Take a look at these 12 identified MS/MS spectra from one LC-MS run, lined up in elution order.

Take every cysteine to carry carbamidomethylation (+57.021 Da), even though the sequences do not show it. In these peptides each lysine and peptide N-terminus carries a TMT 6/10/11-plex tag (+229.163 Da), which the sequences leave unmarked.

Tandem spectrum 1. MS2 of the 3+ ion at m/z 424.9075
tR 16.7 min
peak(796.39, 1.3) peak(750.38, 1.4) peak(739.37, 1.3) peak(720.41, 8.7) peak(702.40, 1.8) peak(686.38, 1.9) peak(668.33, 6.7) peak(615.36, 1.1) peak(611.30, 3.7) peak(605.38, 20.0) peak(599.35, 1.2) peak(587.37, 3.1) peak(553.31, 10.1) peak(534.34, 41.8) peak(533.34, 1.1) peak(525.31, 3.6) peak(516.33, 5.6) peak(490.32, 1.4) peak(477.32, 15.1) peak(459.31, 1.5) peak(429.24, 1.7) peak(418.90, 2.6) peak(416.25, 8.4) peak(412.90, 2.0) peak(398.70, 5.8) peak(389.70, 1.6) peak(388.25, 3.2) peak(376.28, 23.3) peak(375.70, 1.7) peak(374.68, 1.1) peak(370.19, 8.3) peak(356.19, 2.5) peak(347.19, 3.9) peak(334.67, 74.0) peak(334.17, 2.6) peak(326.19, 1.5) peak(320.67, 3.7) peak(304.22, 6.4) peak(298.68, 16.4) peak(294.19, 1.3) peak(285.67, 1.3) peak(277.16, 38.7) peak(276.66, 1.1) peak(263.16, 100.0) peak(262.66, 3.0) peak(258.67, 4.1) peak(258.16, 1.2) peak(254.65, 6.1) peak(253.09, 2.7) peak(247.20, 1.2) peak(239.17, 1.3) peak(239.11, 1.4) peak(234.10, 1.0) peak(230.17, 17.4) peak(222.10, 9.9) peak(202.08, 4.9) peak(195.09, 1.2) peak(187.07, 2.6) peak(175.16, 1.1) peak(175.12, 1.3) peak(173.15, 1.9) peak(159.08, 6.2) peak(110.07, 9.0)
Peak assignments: 334.67 b3^2+ | 534.34 y3 | 277.16 b2^2+ | 376.28 y1 | 605.38 y4 | 230.17 tag ion | 477.32 y2 | 553.31 b2 | 110.07 Imm-H | 720.41 y5 | 416.25 b1 | 370.19 b4^2+ | 668.33 b3 | 159.08 internal GT | 398.70 b5^2+ | 516.33 y3-H2O | 258.67 y3-H2O^2+ | 525.31 a2 | 388.25 a1 | 587.37 y4-H2O | 253.09 internal HD | 187.07 internal DA | 418.90 p-H2O^3+ | 702.40 y5-H2O | 429.24 y6^2+ | 389.70 b5-H2O^2+ | 459.31 y2-H2O | 294.19 y4-H2O^2+ | 796.39 b5 | 239.17 y2^2+ | 739.37 b4
Best hit: WHDAGTK [99%]

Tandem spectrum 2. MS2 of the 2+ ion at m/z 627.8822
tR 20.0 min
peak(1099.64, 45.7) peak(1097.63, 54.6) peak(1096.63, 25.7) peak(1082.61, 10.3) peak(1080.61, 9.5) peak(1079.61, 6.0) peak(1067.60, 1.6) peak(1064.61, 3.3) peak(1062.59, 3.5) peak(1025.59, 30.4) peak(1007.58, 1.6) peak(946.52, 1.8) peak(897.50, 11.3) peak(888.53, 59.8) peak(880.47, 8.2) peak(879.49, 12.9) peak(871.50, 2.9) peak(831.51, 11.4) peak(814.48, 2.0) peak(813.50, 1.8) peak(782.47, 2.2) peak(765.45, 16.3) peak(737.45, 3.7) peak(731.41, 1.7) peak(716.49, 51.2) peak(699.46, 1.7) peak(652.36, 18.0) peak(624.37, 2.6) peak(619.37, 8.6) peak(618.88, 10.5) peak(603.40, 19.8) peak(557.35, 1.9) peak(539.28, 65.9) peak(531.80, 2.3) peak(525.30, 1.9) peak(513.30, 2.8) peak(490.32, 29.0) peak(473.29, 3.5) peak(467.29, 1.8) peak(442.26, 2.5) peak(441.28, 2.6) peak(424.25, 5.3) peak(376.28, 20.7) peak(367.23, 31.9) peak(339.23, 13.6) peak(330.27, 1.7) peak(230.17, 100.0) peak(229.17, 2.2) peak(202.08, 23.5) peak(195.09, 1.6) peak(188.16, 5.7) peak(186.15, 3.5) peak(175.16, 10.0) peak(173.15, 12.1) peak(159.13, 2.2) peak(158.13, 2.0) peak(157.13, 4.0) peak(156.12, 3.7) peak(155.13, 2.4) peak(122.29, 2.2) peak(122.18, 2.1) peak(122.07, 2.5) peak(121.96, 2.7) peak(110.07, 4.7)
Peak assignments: 230.17 tag ion | 539.28 b3 | 888.53 y6 | 716.49 y4 | 367.23 b1 | 490.32 y2 | 376.28 y1 | 603.40 y3 | 652.36 b4 | 765.45 b5 | 339.23 a1 | 879.49 b6 | 831.51 y5 | 618.88 p-H2O^2+ | 619.37 p-NH3^2+ | 424.25 b2 | 110.07 Imm-H | 737.45 a5 | 473.29 y2-NH3 | 871.50 y6-NH3 | 624.37 a4 | 814.48 y5-NH3 | 813.50 y5-H2O | 699.46 y4-NH3
Best hit: HGDLLNK [99%]

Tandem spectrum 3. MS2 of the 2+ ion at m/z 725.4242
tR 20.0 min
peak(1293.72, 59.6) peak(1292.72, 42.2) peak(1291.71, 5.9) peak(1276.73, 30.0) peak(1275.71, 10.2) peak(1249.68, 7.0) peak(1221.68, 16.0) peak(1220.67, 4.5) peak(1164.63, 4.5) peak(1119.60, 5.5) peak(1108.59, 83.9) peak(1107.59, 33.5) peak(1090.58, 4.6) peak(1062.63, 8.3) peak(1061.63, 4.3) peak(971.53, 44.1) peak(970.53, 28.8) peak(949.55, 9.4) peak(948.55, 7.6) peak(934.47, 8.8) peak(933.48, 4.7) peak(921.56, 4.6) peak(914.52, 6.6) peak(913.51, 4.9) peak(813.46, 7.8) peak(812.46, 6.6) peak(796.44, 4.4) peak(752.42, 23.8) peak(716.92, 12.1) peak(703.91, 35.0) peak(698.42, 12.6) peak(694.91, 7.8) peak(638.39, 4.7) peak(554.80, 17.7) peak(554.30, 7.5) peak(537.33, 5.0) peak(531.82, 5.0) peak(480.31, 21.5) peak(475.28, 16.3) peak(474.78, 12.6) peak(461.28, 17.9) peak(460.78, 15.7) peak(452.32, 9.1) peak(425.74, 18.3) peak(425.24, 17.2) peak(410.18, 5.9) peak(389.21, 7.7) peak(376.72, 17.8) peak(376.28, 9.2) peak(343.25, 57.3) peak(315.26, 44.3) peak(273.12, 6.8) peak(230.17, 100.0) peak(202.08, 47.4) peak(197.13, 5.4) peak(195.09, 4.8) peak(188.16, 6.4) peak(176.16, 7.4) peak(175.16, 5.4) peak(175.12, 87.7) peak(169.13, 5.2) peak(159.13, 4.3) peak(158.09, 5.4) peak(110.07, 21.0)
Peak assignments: 230.17 tag ion | 175.12 y1 | 343.25 b1 | 315.26 a1 | 1107.59 y10 | 970.53 y9 | 752.42 b5 | 480.31 b2 | 110.07 Imm-H | 425.74 b6^2+ M+1 | 376.72 b5^2+ | 425.24 b6^2+ | 698.42 y6 | 474.78 b7^2+ | 452.32 a2 | 389.21 y3 | 948.55 b7 | 554.30 y10^2+ | 273.12 y2-NH3 | 812.46 y7 | 410.18 internal HGTN | 197.13 internal PV | 158.09 y1-NH3 | 169.13 internal PV-CO | 537.33 b3 | 913.51 y8 | 195.09 internal HG | 638.39 b4 | 1061.63 b8
Best hit: IHGTNPVIVDR [99%]

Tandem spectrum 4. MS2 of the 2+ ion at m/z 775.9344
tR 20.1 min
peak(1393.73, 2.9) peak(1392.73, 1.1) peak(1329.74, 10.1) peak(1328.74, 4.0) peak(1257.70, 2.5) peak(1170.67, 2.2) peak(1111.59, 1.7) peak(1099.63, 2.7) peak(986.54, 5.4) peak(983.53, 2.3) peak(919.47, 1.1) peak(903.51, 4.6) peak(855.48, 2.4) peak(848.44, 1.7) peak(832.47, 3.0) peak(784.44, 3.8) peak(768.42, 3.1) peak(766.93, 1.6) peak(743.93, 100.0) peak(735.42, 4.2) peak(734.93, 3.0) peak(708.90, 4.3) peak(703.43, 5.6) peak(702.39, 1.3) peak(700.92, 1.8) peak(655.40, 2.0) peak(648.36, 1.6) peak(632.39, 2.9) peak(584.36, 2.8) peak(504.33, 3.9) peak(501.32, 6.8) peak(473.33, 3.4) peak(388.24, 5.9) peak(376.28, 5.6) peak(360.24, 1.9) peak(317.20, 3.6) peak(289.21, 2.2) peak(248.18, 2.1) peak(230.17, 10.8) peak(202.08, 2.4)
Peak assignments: 743.93 p-CH4SO^2+ | 230.17 tag ion | 501.32 b3 | 388.24 b2 | 703.43 y4 | 376.28 y1 | 986.54 y7-CH4SO | 903.51 y6 | 504.33 y2 | 784.44 b6-CH4SO | 317.20 b1 | 473.33 a3 | 832.47 y5 | 632.39 y3 | 584.36 b4-CH4SO | 1099.63 y8-CH4SO | 855.48 b7-CH4SO | 983.53 b8-CH4SO | 1170.67 y9-CH4SO | 289.21 a1 | 655.40 b5-CH4SO | 360.24 a2 | 848.44 b6 | 1111.59 b9-CH4SO | 648.36 b4 | 766.93 p-H2O^2+ | 919.47 b7
Best hit: SALM(+15.99)AEAQQK [99%]

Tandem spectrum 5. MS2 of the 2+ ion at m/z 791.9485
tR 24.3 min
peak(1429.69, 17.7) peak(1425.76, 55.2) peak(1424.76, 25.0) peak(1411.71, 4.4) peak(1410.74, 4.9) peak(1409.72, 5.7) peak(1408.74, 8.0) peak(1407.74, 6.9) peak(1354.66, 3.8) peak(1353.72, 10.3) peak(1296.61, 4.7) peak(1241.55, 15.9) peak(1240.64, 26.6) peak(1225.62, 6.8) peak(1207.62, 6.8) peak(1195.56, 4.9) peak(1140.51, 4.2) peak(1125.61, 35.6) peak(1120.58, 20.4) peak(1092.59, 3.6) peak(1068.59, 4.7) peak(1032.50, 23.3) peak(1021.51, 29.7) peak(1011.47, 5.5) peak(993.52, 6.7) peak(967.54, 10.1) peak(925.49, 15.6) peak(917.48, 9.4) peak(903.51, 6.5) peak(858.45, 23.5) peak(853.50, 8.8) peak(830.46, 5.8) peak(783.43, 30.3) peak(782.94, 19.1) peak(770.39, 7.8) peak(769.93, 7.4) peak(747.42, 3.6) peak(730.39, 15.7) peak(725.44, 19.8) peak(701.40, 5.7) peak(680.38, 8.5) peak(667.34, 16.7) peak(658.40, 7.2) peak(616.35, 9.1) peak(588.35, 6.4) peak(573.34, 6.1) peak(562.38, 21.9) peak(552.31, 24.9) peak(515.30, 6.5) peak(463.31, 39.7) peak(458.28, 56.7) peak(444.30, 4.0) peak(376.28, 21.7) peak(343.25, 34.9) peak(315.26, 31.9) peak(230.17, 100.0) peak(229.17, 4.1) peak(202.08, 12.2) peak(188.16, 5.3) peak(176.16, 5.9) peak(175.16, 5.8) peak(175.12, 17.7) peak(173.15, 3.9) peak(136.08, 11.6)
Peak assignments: 230.17 tag ion | 458.28 b2 | 463.31 y2 | 1125.61 y8 | 343.25 b1 | 315.26 a1 | 783.43 p-NH3^2+ | 1021.51 b7 | 1240.64 y9 | 858.45 b6 | 562.38 y3 | 376.28 y1 | 1120.58 b8 | 725.44 y4 | 782.94 p-H2O^2+ | 730.39 b5 | 136.08 Imm-Y | 967.54 y6 | 616.35 b4 | 853.50 y5 | 1207.62 b9 | 993.52 a7 | 515.30 b3 | 588.35 a4 | 830.46 a6 | 1068.59 y7 | 1092.59 a8
Best hit: IDGTNQYVSK [99%]

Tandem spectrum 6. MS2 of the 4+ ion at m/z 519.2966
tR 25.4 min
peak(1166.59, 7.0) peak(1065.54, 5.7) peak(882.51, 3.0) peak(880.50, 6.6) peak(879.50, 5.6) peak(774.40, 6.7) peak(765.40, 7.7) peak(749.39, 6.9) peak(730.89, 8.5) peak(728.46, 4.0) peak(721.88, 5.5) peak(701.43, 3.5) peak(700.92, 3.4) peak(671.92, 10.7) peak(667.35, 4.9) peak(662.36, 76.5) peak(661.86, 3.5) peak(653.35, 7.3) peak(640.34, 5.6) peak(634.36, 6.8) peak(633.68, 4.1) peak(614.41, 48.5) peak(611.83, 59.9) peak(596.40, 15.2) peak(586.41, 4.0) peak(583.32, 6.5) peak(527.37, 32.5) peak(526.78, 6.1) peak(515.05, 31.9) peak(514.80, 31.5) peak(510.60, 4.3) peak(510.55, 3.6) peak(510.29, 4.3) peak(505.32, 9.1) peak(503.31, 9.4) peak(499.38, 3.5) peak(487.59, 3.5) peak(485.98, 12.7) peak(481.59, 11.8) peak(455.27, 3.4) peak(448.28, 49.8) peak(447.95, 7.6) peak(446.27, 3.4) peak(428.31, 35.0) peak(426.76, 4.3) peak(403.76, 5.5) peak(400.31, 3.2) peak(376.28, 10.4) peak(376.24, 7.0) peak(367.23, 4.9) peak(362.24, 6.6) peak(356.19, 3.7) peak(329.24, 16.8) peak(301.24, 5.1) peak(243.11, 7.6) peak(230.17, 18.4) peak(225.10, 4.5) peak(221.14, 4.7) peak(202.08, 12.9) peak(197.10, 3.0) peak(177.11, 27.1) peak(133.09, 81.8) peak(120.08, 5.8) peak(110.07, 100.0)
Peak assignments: 110.07 Imm-H | 662.36 y9^2+ | 611.83 y8^2+ | 614.41 b4 | 428.31 b2 | 527.37 b3 | 515.05 p-NH3^4+ | 514.80 p-H2O^4+ | 230.17 tag ion | 329.24 b1 | 596.40 b4-H2O | 376.28 y1 | 505.32 y2 | 730.89 y10^2+ | 765.40 y11-H2O^2+ | 653.35 y9-H2O^2+ | 376.24 b5^2+ | 749.39 y4 | 634.36 y3 | 774.40 y11^2+ | 583.32 y7^2+ | 526.78 y6^2+ | 120.08 Imm-F | 721.88 y10-H2O^2+ | 301.24 a1 | 367.23 b5-H2O^2+ | 225.10 internal SH | 426.76 b6^2+ | 586.41 a4 | 487.59 y10^3+ | 499.38 a3 | 455.27 b7^2+ | 446.27 b7-H2O^2+ | 400.31 a2 | 197.10 internal SH-CO
Best hit: VVVSHTGIFRDEEK [99%]

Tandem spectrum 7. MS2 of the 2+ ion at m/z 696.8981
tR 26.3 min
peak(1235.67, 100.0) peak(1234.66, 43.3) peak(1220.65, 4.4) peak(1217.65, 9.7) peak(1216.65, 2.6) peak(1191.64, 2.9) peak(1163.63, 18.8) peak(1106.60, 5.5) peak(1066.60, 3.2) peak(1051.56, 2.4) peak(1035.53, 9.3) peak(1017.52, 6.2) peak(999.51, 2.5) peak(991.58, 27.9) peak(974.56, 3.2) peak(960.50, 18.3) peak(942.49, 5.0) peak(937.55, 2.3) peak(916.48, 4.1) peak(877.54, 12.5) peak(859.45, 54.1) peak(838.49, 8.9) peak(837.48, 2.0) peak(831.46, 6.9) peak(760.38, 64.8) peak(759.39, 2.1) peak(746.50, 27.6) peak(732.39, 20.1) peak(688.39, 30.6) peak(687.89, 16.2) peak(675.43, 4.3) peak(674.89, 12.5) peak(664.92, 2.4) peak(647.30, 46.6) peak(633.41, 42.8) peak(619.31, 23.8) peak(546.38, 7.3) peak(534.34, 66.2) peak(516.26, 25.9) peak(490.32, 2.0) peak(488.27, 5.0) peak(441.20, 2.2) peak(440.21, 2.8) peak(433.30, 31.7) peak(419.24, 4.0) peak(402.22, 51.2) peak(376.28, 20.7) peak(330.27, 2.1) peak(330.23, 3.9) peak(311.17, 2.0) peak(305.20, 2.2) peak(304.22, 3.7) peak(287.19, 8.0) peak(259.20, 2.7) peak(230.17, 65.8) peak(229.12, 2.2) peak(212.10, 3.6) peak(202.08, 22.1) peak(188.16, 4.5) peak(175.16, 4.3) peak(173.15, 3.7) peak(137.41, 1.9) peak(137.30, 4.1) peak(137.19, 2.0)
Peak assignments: 534.34 y3 | 230.17 tag ion | 760.38 b5 | 859.45 b6 | 402.22 b2 | 647.30 b4 | 633.41 y4 | 433.30 y2 | 688.39 p-NH3^2+ | 991.58 y7 | 746.50 y5 | 516.26 b3 | 619.31 a4 | 376.28 y1 | 732.39 a5 | 960.50 b7 | 687.89 p-H2O^2+ | 877.54 y6 | 287.19 b1 | 831.46 a6 | 1017.52 b8 | 1106.60 y8 | 942.49 b7-H2O | 488.27 a3 | 974.56 y7-NH3 | 259.20 a1 | 999.51 b8-H2O
Best hit: GDNMLVTGK [99%]

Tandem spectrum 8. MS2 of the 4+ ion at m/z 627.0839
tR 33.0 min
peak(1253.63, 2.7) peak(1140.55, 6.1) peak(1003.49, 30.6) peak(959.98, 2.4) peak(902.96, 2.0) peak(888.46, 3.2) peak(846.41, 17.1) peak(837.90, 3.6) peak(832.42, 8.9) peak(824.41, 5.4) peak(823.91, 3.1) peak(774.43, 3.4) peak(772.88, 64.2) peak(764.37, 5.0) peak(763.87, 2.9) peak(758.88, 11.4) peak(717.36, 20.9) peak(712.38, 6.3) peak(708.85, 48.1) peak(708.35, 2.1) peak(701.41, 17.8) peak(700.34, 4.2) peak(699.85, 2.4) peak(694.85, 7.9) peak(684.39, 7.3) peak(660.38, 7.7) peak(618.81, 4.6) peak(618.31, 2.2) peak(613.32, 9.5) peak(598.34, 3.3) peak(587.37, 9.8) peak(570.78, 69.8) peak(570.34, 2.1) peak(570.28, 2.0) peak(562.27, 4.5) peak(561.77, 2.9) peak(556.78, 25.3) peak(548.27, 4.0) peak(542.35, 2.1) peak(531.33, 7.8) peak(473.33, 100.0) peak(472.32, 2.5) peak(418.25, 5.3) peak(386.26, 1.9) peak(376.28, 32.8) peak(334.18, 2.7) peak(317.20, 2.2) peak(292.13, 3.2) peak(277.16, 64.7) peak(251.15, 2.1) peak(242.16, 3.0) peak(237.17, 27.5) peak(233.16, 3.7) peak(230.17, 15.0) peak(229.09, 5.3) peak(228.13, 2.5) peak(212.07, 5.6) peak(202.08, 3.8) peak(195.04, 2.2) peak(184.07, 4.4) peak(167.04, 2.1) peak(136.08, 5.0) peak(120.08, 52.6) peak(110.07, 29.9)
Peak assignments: 473.33 y2 | 570.78 b8^2+ | 772.88 b11^2+ | 120.08 Imm-F | 708.85 b10^2+ | 376.28 y1 | 1003.49 b7 | 110.07 Imm-H | 237.17 y2^2+ | 701.41 y4 | 846.41 b12^2+ | 230.17 tag ion | 587.37 y3 | 531.33 b3 | 660.38 b4 | 684.39 y4-NH3 | 1140.55 b8 | 418.25 b2 | 229.09 internal NN | 136.08 Imm-Y | 764.37 b11-NH3^2+ | 618.81 b9-NH3^2+ | 562.27 b8-NH3^2+ | 700.34 b10-NH3^2+ | 837.90 b12-NH3^2+ | 774.43 b5 | 292.13 internal YQ | 888.46 b6 | 763.87 b11-H2O^2+ | 561.77 b8-H2O^2+ | 1253.63 b9 | 228.13 internal IN | 959.98 b14^2+ | 699.85 b10-H2O^2+ | 618.31 b9-H2O^2+ | 317.20 b1 | 251.15 internal HL | 570.34 y3-NH3 | 902.96 b13^2+
Best hit: STIENNDHLYQFINNPK [99%]

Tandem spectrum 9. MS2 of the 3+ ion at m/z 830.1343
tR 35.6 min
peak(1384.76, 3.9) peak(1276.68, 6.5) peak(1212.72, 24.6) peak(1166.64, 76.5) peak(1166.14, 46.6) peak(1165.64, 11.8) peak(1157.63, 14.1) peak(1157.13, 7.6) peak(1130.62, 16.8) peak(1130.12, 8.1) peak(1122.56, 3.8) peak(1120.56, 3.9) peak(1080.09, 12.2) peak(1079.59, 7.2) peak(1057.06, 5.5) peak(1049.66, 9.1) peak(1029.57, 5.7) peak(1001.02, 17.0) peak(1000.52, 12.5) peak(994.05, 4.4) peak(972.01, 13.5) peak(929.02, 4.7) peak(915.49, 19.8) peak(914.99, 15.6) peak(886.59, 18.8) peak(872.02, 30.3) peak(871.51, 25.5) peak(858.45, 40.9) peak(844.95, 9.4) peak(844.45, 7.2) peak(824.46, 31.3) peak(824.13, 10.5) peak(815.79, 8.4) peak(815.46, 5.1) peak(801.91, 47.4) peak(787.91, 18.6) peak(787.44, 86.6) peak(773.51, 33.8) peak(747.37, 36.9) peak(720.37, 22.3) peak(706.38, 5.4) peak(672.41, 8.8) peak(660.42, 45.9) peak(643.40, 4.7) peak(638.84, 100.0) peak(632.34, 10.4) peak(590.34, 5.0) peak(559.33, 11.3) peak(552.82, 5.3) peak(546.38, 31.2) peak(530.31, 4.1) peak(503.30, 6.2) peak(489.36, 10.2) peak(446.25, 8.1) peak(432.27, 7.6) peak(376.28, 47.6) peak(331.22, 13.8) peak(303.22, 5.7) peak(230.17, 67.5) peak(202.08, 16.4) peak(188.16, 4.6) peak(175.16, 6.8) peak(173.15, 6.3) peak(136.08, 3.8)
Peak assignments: 638.84 b8^2+ | 230.17 tag ion | 376.28 y1 | 801.91 b10^2+ | 660.42 y4 | 858.45 b11^2+ | 747.37 b5 | 773.51 y5 | 824.46 p-NH3^3+ | 546.38 y3 | 872.02 y11^2+ M+1 | 871.51 y11^2+ | 1212.72 y8 | 720.37 b9^2+ | 915.49 b12^2+ M+1 | 886.59 y6 | 1001.02 b14^2+ M+1 | 914.99 b12^2+ | 331.22 b1 | 972.01 b13^2+ | 1000.52 b14^2+ | 1080.09 y15^2+ M+1 | 824.13 p-H2O^3+ | 632.34 b4 | 489.36 y2 | 1049.66 y7 | 432.27 b2 | 1079.59 y15^2+ | 1276.68 b8 | 503.30 b3 | 303.22 a1 | 1057.06 b15^2+ | 552.82 b6^2+ | 929.02 y12^2+ | 643.40 y4-NH3 | 530.31 internal DKG | 1384.76 y10 | 136.08 Imm-Y
Best hit: TTAEDKGDYYLLNGIK [99%]

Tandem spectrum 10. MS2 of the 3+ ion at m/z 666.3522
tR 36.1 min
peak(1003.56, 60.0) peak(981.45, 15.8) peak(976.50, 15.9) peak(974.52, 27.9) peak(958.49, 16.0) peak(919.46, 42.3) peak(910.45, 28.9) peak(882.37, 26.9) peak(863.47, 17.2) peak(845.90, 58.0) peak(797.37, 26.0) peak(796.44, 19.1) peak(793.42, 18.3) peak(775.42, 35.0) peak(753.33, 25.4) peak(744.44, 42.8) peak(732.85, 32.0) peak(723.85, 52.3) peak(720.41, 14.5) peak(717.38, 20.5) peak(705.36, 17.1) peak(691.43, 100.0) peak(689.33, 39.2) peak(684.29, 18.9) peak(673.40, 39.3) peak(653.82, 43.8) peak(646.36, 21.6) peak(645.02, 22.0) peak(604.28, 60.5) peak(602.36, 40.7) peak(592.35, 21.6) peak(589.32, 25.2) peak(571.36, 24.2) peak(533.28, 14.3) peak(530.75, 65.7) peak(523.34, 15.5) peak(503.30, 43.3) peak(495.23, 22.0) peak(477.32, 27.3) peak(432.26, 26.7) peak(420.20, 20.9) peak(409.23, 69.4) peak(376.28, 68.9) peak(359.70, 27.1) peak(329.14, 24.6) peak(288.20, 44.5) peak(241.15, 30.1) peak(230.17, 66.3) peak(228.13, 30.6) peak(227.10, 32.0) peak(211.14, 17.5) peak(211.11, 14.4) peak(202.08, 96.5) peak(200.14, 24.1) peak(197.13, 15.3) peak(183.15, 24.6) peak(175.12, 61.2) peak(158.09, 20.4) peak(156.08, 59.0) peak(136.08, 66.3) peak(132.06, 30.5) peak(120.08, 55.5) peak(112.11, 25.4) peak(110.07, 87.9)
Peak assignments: 110.07 Imm-H | 409.23 y3 | 230.17 tag ion | 175.12 y1 | 775.42 b5 | 910.45 y7 | 974.52 b7 | 797.37 y6 | 571.36 b3 | 645.02 p-CH4SO^3+ | 158.09 y1-NH3 | 684.29 y5
Best hit: LIDM(+15.99)GAQIILCDPHR [98%]

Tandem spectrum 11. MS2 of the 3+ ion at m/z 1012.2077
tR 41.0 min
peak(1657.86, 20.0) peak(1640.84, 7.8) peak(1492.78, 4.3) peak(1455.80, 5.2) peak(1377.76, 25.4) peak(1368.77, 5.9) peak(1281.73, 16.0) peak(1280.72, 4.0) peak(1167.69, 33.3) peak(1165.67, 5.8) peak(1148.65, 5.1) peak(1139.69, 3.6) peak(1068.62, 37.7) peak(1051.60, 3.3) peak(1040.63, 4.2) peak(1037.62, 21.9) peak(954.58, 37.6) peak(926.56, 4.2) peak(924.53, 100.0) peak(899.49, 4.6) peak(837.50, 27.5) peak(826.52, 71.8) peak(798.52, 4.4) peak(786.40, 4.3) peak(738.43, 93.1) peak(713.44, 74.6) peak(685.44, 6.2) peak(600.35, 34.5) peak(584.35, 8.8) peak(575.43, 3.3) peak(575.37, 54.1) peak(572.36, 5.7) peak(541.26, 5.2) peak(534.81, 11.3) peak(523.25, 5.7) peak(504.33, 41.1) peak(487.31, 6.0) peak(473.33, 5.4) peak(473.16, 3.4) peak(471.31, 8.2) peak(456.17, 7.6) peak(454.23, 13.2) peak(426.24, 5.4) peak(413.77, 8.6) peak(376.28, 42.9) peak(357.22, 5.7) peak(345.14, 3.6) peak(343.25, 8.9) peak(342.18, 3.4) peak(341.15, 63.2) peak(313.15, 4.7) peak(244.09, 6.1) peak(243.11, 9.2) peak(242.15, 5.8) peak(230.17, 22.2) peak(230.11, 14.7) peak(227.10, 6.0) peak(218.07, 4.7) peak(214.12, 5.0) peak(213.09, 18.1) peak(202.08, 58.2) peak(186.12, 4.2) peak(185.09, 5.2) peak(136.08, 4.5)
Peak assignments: 924.53 y6 | 738.43 y4 | 713.44 b4 | 826.52 b5 | 341.15 internal PDQ | 575.37 y3 | 376.28 y1 | 504.33 y2 | 1068.62 b7 | 954.58 b6 | 600.35 b3 | 1167.69 b8 | 837.50 y5 | 1377.76 y10 | 230.17 tag ion | 1037.62 y7 | 1657.86 b13 | 213.09 internal DP | 1281.73 b9 | 454.23 internal PDQI | 243.11 internal QN | 343.25 b1 | 471.31 b2 | 1640.84 b13-NH3 | 456.17 internal DPDQ | 685.44 a4 | 244.09 internal DQ | 487.31 y2-NH3 | 1368.77 b10 | 242.15 internal IQ | 1165.67 y8 | 572.36 a3 | 1455.80 b11 | 185.09 internal DP-CO | 541.26 internal PDQIS | 1148.65 y8-NH3 | 214.12 internal NV | 136.08 Imm-Y | 798.52 a5 | 1492.78 y11 | 186.12 internal NV-CO | 1040.63 a7 | 342.18 internal QNV | 1051.60 b7-NH3
Best hit: LQELIQNVNSSSDPDQISVYAQK [99%]

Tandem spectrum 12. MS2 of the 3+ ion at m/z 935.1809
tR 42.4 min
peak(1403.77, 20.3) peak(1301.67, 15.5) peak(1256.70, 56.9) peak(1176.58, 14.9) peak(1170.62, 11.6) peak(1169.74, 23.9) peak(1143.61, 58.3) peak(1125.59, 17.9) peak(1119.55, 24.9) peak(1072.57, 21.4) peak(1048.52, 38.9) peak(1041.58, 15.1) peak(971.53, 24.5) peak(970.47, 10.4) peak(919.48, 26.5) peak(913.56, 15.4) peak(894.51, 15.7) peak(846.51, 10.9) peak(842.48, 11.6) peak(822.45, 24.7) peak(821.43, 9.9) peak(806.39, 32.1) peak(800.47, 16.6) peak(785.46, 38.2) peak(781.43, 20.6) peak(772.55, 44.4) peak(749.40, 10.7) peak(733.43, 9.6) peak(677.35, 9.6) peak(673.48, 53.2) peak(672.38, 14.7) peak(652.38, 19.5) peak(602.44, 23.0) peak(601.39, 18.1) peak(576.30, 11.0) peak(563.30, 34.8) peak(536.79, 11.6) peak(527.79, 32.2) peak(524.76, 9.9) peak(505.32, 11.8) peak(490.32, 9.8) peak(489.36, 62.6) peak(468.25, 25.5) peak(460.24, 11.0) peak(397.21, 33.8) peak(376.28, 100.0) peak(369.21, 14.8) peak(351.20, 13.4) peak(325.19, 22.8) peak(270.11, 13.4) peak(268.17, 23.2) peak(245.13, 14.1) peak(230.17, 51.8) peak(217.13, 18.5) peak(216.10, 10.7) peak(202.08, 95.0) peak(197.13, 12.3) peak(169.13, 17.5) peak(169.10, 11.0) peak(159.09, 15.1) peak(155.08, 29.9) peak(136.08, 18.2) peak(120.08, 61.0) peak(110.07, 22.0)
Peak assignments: 376.28 y1 | 489.36 y2 | 673.48 y4 | 230.17 tag ion | 772.55 y5 | 1048.52 b8 | 806.39 b6 | 919.48 b7 | 1119.55 b9 | 602.44 y3 | 1176.58 b10 | 576.30 b4 | 216.10 internal GSA | 677.35 b5
Best hit: MGSATELEAGSQGQLDNLVAILK [99%]

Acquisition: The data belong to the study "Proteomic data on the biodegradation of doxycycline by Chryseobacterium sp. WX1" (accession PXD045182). Species sampled: Chryseobacterium sp. P567. Sample conditions: strain: WX1; material: cells; time: 24 h; medium: doxycycline degradation medium. Proteins were proteolysed with trypsin. MS/MS on Orbitrap Exploris 480, fragmentation by HCD.